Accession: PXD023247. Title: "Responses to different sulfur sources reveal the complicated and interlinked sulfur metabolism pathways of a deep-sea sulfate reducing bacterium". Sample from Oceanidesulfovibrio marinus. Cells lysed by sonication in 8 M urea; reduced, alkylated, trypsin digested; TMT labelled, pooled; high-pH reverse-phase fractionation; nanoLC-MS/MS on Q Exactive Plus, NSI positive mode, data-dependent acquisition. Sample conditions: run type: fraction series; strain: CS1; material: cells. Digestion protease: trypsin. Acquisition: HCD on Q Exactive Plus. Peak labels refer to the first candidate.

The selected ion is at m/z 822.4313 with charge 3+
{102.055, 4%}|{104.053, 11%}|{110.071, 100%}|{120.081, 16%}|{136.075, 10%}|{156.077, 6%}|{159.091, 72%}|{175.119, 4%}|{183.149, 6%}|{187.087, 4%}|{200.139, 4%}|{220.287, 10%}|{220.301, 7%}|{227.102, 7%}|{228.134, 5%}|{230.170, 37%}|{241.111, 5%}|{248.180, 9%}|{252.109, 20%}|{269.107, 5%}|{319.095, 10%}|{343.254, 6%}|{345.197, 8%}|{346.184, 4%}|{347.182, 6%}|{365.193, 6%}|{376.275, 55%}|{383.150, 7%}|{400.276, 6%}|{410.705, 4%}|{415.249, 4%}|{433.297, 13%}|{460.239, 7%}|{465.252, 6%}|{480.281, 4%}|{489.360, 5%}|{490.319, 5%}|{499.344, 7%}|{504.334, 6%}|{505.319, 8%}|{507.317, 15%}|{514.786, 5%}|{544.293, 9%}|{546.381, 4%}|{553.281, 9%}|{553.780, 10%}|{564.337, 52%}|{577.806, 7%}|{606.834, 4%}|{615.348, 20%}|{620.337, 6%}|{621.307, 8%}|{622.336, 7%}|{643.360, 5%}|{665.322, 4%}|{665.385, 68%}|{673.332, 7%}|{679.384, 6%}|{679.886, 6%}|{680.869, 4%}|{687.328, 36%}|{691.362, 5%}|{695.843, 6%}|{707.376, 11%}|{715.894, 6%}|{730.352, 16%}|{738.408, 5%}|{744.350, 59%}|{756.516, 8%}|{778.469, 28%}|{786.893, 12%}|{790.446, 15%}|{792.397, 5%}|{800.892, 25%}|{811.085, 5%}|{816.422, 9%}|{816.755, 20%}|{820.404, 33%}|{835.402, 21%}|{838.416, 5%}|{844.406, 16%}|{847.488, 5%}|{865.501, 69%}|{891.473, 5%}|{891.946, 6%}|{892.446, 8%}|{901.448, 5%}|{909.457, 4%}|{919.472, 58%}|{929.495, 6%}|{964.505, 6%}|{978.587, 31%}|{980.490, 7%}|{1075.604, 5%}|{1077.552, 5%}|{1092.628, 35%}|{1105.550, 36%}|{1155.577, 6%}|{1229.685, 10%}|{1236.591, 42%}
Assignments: imm(E) at 102.055; imm(M) at 104.053; imm(H) at 110.071; imm(F) at 120.081; imm(W) at 159.091; int(NL-CO) at 200.139; int(NL) at 228.134; cleaved tag at 230.170; int(MH-CO) at 241.111; int(HN) at 252.109; int(MH) at 269.107; int(HNL) at 365.193; y1+ at 376.275; int(MHN) at 383.150; b2+ at 415.249; y2+ at 507.317; b3+ at 544.293; y3+ at 564.337; y9-NH3++ at 606.834; y9++ at 615.348; y4+ at 665.385; y10++ at 680.869; b9++ at 687.328; b4+ at 691.362; b10++ at 744.350; y5+ at 778.469; b11++ at 800.892; p-H2O+++ at 816.422; p-NH3+++ at 816.755; b5+ at 820.404; b12-H2O++ at 835.402; b12++ at 844.406; y6-H2O+ at 847.488; y6+ at 865.501; a6+ at 891.473; b13-H2O++ at 891.946; b13-H2O++ isotope at 892.446; b6+ at 919.472; y7+ at 978.587; y8-NH3+ at 1075.604; a7+ at 1077.552; y8+ at 1092.628; b7+ at 1105.550; y9+ at 1229.685; b8+ at 1236.591
Ranked matches:
1. [+229.1629]-GQEFEVWMHNLSLTGMK[+229.1629]: 0.99
Modifications: a TMT 6/10/11-plex tag on the N-terminus and a TMT 6/10/11-plex tag on K17
Chemical formula: C105[13C]8H175N25[15N]2O30S2
Explained intensity: 74%
Precursor neutral mass: 2464.272 Da
Stretches of unproven order: G1-Q2
Probably co-isolated: [+229.1629]-VAPM[+15.9949]LGDVSGALEAAMSDEK[+229.1629]/3 at m/z 822.43, with b2+ at 400.276; y2+ at 505.319; y4+ at 707.376; y5+ at 838.416; y6+ at 909.457; b7+ at 929.495; y7+ at 980.490